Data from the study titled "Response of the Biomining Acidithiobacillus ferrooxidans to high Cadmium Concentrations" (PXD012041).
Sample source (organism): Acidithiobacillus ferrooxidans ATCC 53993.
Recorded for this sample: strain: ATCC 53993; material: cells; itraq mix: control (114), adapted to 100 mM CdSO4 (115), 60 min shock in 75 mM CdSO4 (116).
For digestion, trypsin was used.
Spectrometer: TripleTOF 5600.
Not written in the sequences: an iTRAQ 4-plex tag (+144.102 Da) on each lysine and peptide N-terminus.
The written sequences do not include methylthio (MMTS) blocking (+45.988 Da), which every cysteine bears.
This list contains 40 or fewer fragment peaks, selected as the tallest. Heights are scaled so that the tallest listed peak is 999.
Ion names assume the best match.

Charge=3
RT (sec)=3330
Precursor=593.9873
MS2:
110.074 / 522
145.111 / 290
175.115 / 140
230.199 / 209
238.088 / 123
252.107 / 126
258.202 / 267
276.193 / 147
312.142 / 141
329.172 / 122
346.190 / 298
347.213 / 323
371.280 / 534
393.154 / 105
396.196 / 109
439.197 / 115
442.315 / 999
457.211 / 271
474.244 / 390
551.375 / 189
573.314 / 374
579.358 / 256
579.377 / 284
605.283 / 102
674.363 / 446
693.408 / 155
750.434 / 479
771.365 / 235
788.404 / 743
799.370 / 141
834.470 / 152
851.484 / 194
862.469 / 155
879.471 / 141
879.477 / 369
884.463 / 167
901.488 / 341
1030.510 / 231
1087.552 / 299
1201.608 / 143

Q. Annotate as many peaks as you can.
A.
110.07: immonium H
145.11: tag ion
230.20: a1
329.17: y6-NH3++
346.19: y3
347.21: b5++
371.28: b2
442.32: b3
457.21: y4-NH3
474.24: y4
573.31: y5
579.38: b4
674.36: y6
693.41: b5
750.43: b6
771.37: y7-NH3
788.40: y7
851.48: a7
862.47: b7-NH3
879.48: b7
884.46: y8-NH3
901.49: y8
1087.55: y10
1201.61: y11

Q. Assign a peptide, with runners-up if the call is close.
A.
1. ILAHNGELNTVQGNR | 99%

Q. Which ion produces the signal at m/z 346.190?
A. The signal at m/z 346.190 corresponds to y3, namely the last 3 residues (GNR), charge 1+.

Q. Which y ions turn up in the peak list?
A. y3, y4, y5, y6, y7, y8, y10 and y11.